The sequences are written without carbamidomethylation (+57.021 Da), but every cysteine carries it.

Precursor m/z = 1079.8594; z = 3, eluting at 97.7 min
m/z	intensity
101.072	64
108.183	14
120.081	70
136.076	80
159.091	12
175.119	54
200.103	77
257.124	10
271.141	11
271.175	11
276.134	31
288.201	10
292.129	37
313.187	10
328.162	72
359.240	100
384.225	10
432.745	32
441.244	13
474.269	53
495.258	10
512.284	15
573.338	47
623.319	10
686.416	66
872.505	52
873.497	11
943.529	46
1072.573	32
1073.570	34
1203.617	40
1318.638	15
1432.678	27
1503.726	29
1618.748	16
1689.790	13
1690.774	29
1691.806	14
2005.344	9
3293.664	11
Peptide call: AQQLAQAASLYQFQADANDMEAWLVDALR
Estimated confidence: 0.99
Modifications: none
Molecular formula: C142H217N39O46S
Monoisotopic mass: 3236.5561 Da
Matched intensity: 91%
Cleavages seen: 19 of 28
Taxon: Mus musculus
Precursor neutral mass: 3236.556 Da
What each peak is: 101.072 = Imm-Q, 120.081 = Imm-F, 136.076 = Imm-Y, 159.091 = Imm-W, 175.119 = y1, 200.103 = b2, 257.124 = int. QQ, 271.141 = int. AQA, 271.175 = y2-NH3, 276.134 = int. QF, 288.201 = y2, 292.129 = int. YQ, 313.187 = int. QLA, 328.162 = b3, 359.240 = y3, 384.225 = int. LAQA, 441.244 = b4, 474.269 = y4, 495.258 = b5-NH3, 512.284 = b5, 573.338 = y5, 623.319 = b6-NH3, 686.416 = y6, 872.505 = y7, 943.529 = y8, 1072.573 = y9, 1073.570 = y9 iso1, 1203.617 = y10, 1318.638 = y11, 1432.678 = y12, 1503.726 = y13, 1618.748 = y14, 1689.790 = y15

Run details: Source organism: Mus musculus. Recorded for this sample: strain: C57BL/6J; material: hippocampus; time: 7 days after status epilepticus induction. The enzyme used for digestion was trypsin. Tandem mass spectra were obtained on Q Exactive.